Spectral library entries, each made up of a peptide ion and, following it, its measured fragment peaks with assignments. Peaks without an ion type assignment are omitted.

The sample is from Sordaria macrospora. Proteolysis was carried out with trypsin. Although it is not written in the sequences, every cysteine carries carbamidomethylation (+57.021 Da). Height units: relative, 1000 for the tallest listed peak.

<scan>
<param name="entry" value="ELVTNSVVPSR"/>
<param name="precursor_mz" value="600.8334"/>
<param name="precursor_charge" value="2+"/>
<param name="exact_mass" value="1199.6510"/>
<x>86.097 173.128 175.118 197.128 201.123 215.139 216.098 225.123 243.134 296.197 324.194 342.174 359.203 425.239 458.272 557.341 626.317 644.372 741.383 758.415 842.435 859.462 958.531</x>
<rel_int>80 43 107 101 123 603 52 136 610 84 76 41 756 113 392 264 30 464 75 553 118 1000 388</rel_int>
<label>"imm(L/I)" "internal VT-28" "y1" "internal VP" "internal VT" "a2" "internal TN" "b2-18" "b2" "internal VVP" "b3-18" "y3-17" "y3" "b4-18" "y4" "y5" "b6-18" "y6" "y7-17" "y7" "y8-17" "y8" "y9"</label>
</scan>
Certainty: firm

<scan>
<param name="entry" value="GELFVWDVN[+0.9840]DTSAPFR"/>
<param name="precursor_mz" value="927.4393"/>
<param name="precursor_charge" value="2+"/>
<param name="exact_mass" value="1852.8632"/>
<x>159.092 175.119 187.071 219.149 233.164 243.133 247.144 261.160 272.160 300.155 302.114 419.235 447.223 490.278 518.297 546.291 577.309 678.358 793.384 908.411 1007.478 1122.503 1308.584 1407.652 1554.718</x>
<rel_int>34 24 93 40 41 16 25 65 32 295 17 193 99 42 53 49 35 160 122 199 237 394 1000 305 65</rel_int>
<label>"imm(W)" "y1" "b2" "internal FV-28" "internal LF-28" "internal EL" "internal FV" "internal LF" "a3" "b3" "internal WD" "y3" "b4" "y4" "a5" "b5" "y5" "y6" "y7" "y8" "y9" "y10" "y11" "y12" "y13"</label>
</scan>
Certainty: firm

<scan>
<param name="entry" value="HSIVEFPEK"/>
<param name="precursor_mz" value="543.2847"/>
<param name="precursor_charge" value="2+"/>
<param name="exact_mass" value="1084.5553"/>
<x>84.081 86.097 110.071 120.081 129.102 130.086 147.112 173.129 197.103 199.107 201.123 207.088 225.098 227.102 258.145 276.155 355.198 373.208 429.235 437.251 520.277 534.279 548.284 566.293 649.319 685.365 695.351 713.362 748.383 861.472 921.453 948.502</x>
<rel_int>127 111 1000 91 208 134 260 40 58 57 38 36 368 124 64 67 50 553 45 75 228 249 78 166 62 50 127 227 105 164 37 217</rel_int>
<label>"imm(K-17)" "imm(L/I)" "imm(H)" "imm(F)" "y1-18" "y1-17" "y1" "internal SI-28" "a2" "internal PE-28" "internal SI" "b2-18" "b2" "internal PE" "y2-18" "y2" "y3-18" "y3" "internal SIVE" "b4" "y4" "p-18^2+" "b5-18" "b5" "y5" "a6" "b6-18" "b6" "y6" "y7" "b8-18" "y8"</label>
</scan>
Certainty: firm